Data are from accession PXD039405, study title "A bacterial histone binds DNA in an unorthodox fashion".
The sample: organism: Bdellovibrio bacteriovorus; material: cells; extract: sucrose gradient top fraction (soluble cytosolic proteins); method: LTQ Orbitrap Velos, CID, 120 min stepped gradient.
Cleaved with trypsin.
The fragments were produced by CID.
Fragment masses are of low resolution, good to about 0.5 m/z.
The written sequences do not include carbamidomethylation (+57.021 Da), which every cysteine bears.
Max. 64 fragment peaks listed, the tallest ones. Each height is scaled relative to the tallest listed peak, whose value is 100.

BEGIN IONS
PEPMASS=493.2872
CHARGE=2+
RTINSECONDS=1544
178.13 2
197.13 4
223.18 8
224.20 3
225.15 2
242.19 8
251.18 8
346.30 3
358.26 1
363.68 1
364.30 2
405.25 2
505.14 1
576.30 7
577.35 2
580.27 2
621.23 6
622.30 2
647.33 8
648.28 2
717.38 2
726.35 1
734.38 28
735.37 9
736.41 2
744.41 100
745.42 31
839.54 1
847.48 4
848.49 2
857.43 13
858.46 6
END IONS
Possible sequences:
1. KLPAAEQTK, 99%
Mods: none
Chemical formula: C43H76N12O14
Calculated monoisotopic mass: 984.5604 Da
From protein: PLD phosphodiesterase domain-containing protein (Bd3603, Q6MHE6)
Location: 61-69
Precursor neutral mass: 984.560 Da
Order not shown by the fragments: A5-K9
Fragment annotation:
y5	576.30
y6	647.33
y7	744.41
y8	857.43
b2	242.19
y7-H2O	726.35
y5 iso1	577.35
y6 iso1	648.28
y7 iso1	745.42
y8 iso1	858.46